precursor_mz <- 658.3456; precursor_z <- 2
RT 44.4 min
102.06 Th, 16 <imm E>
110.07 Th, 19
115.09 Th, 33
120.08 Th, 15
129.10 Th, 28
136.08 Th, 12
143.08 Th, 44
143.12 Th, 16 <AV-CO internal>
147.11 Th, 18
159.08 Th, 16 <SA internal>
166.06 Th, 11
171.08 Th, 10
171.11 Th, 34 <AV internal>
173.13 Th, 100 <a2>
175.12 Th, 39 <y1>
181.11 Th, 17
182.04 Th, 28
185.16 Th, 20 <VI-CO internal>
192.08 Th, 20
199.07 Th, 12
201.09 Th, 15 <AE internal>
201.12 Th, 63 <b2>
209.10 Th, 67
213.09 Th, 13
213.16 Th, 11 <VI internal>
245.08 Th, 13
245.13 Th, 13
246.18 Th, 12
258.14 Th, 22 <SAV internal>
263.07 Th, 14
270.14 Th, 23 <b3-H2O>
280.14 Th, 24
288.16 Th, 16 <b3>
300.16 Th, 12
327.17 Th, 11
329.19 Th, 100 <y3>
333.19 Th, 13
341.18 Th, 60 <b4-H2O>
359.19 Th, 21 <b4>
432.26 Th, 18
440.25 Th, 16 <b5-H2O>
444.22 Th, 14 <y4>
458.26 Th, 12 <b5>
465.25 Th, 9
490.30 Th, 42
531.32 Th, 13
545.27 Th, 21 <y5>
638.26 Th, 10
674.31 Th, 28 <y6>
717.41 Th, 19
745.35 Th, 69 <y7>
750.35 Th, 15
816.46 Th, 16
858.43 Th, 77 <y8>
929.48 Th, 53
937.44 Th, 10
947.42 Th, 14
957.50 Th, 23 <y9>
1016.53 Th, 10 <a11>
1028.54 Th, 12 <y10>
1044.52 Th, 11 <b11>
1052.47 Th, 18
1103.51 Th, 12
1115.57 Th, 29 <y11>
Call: SISAVIAETDGPR
Confidence in the match: secure
Modified residues: none
Molecular formula: C55H94N16O21
Precursor mass error: -1.0 ppm
Explained intensity: 56%
Bonds covered: 11 of 12
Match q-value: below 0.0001
Protein: Aspartate kinase/homoserine dehydrogenase (MXAN_2278, Q1DA24)
Precursor neutral mass: 1314.677 Da
Order not shown by the fragments: S1-I2

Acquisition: Sample from Myxococcus xanthus DK 1622. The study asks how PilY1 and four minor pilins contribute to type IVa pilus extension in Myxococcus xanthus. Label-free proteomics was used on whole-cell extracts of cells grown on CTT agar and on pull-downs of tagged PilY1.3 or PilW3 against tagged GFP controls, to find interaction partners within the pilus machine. Sample details: strain: DK1622 derivative. Proteins were cut into peptides with trypsin. The mass spectrometer was Q Exactive.